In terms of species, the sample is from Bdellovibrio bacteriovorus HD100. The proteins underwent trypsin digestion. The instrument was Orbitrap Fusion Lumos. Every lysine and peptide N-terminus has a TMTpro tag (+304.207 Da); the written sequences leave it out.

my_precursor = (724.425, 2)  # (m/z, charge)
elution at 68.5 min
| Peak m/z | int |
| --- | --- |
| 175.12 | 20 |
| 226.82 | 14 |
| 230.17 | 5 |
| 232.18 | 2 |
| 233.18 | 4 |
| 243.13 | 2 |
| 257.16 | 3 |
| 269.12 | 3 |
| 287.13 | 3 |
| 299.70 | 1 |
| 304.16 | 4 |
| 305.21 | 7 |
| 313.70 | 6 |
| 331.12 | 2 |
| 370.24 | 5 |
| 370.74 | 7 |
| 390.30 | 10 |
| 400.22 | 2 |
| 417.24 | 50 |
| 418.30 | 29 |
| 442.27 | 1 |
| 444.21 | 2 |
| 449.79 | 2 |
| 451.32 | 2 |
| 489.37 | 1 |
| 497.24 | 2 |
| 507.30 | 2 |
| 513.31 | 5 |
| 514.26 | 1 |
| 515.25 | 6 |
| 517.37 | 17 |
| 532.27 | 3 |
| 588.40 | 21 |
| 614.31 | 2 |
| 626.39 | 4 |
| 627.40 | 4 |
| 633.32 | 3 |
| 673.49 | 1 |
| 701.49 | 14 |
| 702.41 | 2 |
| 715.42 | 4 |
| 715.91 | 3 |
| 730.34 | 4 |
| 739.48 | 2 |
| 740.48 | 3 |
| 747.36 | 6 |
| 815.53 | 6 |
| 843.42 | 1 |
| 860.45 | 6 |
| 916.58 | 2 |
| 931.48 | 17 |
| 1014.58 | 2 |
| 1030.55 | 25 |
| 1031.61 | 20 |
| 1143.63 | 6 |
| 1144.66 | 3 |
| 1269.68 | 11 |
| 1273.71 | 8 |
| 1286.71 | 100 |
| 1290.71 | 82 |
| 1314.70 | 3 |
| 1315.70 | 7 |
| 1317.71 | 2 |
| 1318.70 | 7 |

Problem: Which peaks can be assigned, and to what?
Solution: y1 (175.12), internal-IE (243.13), y2-NH3 (287.13), y2 (304.16), whole tag (305.21), internal-NTD (331.12), a1 (390.30), y3-NH3 (400.22), y3 (417.24), b1 (418.30), internal-LNTD (444.21), a2 (489.37), y4-H2O (514.26), y4-NH3 (515.25), b2 (517.37), y4 (532.27), b3 (588.40), y5 (633.32), a4 (673.49), b4 (701.49), parent-H2O++ (715.42), parent-NH3++ (715.91), y6-NH3 (730.34), y6 (747.36), b5 (815.53), y7-NH3 (843.42), y7 (860.45), b6 (916.58), y8 (931.48), b7-NH3 (1014.58), y9 (1030.55), b7 (1031.61)

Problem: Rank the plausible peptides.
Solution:
#1 LVALNTDIER (99%)